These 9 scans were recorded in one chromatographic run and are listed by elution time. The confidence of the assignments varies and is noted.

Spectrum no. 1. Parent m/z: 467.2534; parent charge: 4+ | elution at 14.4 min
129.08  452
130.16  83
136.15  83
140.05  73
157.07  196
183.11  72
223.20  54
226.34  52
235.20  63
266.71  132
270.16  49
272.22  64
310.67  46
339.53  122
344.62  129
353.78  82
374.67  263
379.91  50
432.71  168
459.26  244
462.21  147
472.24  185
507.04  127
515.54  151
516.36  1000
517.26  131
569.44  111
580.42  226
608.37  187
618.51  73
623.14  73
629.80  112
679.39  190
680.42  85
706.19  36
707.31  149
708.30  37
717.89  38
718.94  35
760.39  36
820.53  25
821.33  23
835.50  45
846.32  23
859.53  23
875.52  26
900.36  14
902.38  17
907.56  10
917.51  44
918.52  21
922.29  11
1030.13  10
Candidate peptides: {"(ac)-ARPIQVKPADSESRGGR": 0.95}
Bonds covered: 7 of 16; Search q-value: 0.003; From protein: CUGBP, Elav-like family member 5 (Celf5, A0A5F8MPH2); Neutral mass: 1864.984 Da; Residues whose order the peaks leave open: A1-R2, P3-Q5, P8-D10, S11-E12, R14-R17
Identified fragments:
157.07 y(1)-H2O
223.20 y(4)²⁺
266.71 y(5)²⁺
270.16 b(2)
272.22 y(3)-NH3
344.62 y(10)³⁺
374.67 y(7)²⁺
462.21 b(4)-H2O
516.36 y(10)²⁺
580.42 y(11)²⁺
608.37 b(5)
629.80 y(12)²⁺
679.39 a(6)
707.31 b(6)
708.30 b(6) 13C
835.50 b(7)
917.51 y(9)-NH3
918.52 y(9)-NH3 13C

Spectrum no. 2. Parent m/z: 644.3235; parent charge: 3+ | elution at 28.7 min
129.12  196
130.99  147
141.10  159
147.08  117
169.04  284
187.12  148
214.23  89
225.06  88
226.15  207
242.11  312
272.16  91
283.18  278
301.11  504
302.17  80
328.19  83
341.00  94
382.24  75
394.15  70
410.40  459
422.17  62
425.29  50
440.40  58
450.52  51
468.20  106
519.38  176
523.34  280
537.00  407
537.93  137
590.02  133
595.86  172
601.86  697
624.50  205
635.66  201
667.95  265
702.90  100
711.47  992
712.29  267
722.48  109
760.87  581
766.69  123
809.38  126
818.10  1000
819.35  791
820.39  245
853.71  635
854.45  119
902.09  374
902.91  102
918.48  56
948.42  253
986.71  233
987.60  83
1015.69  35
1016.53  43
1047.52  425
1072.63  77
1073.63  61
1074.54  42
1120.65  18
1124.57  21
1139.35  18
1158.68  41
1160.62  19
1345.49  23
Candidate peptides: {"GAPANVSSSDLTGRQEVSR": 0.99}
Bonds covered: 9 of 18; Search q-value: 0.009; Neutral mass: 1929.949 Da; Residues whose order the peaks leave open: G1-A2, L11-R19
Identified fragments:
129.12 b(2)
226.15 b(3)
394.15 b(5)-NH3
523.34 y(9)²⁺
601.86 y(17)³⁺
624.50 y(11)²⁺
667.95 y(12)²⁺
711.47 y(13)²⁺
760.87 y(14)²⁺
818.10 y(15)²⁺
853.71 y(16)²⁺
902.09 y(17)²⁺
1160.62 y(10)

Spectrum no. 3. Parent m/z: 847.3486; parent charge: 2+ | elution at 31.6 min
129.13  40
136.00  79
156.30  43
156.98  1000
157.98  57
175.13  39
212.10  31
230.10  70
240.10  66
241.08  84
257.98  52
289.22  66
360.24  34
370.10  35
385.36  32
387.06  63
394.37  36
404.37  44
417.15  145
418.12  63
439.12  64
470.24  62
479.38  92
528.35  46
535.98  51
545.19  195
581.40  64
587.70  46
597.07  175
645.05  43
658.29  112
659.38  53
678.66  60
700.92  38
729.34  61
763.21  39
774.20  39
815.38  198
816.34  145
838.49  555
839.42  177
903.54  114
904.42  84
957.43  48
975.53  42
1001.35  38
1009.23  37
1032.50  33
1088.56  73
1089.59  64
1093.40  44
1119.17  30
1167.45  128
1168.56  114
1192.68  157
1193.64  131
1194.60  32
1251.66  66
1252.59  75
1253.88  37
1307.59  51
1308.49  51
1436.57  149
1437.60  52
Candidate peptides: unidentified
Neutral mass: 1692.683 Da

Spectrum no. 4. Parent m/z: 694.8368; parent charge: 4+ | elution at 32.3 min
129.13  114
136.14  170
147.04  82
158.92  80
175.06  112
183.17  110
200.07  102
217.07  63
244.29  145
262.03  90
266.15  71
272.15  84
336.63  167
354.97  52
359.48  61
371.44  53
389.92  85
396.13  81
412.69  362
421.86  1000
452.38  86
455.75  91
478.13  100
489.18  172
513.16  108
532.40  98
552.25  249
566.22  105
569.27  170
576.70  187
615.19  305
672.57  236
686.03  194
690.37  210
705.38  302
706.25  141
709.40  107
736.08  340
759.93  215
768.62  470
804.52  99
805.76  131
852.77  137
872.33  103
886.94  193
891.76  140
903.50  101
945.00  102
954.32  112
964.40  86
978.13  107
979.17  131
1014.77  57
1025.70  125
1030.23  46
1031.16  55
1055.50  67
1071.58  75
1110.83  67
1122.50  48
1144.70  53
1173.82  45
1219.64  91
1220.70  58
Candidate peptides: no confident match
Neutral mass: 2775.318 Da

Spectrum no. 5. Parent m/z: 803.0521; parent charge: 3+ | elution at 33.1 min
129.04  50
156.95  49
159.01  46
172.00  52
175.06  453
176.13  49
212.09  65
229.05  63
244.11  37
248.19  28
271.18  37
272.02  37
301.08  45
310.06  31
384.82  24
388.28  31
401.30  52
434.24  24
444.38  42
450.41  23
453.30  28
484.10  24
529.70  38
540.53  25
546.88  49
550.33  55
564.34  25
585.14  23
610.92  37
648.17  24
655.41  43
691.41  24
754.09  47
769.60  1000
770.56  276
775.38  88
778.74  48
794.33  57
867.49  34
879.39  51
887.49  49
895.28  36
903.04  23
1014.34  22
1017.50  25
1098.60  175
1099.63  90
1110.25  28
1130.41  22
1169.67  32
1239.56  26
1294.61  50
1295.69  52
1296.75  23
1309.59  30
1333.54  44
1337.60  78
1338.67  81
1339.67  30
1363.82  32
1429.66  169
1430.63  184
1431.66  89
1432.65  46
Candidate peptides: {"EHANIDAQSGSQAPNPSTTISPGK": 0.90}
Bonds covered: 6 of 23; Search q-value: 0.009; From protein: NAD-dependent protein deacetylase sirtuin-2 (Sirt2, Q8VDQ8); Neutral mass: 2406.134 Da; Residues whose order the peaks leave open: E1-Q8, S9-Q12, P14-N15, P16-I20, P22-K24
Identified fragments:
301.08 y(3)
310.06 a(3)
388.28 y(4)
434.24 b(4)-H2O
444.38 y(9)²⁺
655.41 b(13)²⁺
879.39 b(8)
887.49 y(9)
1098.60 y(11)
1099.63 y(11) 13C
1169.67 y(12)
1309.59 b(13)

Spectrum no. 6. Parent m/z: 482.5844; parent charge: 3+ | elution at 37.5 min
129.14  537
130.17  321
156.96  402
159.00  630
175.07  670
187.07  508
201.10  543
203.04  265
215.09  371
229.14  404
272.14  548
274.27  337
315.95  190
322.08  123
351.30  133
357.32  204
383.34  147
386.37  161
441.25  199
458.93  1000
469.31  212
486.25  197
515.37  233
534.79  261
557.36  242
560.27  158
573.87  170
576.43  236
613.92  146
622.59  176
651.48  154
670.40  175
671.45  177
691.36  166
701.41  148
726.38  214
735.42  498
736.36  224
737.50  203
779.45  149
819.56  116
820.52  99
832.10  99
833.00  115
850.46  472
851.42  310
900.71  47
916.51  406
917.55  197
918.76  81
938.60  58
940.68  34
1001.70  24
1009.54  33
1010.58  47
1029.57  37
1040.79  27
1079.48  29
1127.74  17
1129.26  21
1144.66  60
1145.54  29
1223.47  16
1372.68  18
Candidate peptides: {"MAVDLPQDVSSKR": 0.98}
Bonds covered: 8 of 12; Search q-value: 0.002; From protein: G patch domain-containing protein 2 (Gpatch2, Q7TQC7); Neutral mass: 1444.731 Da; Residues whose order the peaks leave open: M1-A2, V9-K12
Identified fragments:
156.96 y(1)-H2O
175.07 y(1)
203.04 b(2)
274.27 a(3) or y(7)³⁺
458.93 y(8)²⁺
515.37 y(9)²⁺
576.43 y(5)
622.59 y(11)²⁺
691.36 y(6)
819.56 y(7)
916.51 y(8)
917.55 y(8) 13C
1029.57 y(9)
1144.66 y(10)
1145.54 y(10) 13C

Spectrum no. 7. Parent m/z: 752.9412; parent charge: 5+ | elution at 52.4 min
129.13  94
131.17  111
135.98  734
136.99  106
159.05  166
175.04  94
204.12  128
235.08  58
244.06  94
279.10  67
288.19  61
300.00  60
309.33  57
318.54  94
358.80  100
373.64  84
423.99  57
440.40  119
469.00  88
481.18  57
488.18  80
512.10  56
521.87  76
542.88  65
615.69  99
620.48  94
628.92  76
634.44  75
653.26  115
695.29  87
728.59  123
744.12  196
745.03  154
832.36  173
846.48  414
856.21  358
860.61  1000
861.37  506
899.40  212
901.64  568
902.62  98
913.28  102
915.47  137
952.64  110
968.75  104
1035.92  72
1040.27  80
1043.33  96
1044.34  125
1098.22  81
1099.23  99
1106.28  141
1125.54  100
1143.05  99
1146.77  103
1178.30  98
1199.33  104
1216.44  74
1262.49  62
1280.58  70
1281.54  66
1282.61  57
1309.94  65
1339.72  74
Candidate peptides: no peptide assigned
Neutral mass: 3759.670 Da

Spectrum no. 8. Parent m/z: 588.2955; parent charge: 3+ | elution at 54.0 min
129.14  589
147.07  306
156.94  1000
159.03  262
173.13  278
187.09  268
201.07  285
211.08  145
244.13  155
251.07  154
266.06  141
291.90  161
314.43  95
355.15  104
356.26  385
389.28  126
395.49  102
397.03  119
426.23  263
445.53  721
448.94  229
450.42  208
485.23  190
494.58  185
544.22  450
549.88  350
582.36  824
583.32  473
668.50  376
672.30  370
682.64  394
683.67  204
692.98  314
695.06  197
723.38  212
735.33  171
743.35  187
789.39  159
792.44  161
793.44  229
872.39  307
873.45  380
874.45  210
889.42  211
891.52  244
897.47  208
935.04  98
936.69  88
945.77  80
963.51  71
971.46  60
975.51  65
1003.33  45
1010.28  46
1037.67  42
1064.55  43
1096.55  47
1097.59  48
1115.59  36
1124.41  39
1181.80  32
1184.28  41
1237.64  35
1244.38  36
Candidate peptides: unassigned
Neutral mass: 1761.865 Da

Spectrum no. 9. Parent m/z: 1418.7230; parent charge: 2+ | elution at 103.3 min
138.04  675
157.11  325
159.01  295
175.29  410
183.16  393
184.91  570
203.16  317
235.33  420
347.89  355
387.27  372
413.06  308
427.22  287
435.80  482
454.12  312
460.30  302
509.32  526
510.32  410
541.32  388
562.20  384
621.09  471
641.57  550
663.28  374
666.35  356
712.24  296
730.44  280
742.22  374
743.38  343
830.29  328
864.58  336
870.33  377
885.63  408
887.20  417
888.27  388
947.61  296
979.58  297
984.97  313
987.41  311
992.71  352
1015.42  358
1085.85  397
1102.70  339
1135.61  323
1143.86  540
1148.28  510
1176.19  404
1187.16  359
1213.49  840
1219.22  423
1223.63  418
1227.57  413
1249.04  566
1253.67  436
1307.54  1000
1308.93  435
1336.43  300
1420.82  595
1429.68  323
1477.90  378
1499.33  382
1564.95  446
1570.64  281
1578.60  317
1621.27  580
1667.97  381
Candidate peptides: unassigned
Neutral mass: 2835.431 Da

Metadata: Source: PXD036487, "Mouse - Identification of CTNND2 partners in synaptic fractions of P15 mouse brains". Material from Mus musculus was analysed. The sample: strain: Swiss; material: brain synaptic membrane fraction; time: postnatal day 15. Enzymatic digestion was performed using trypsin. MS instrument: Orbitrap Fusion | fragmentation: HCD. Fragments were measured at unit resolution, so match them within 0.5 m/z.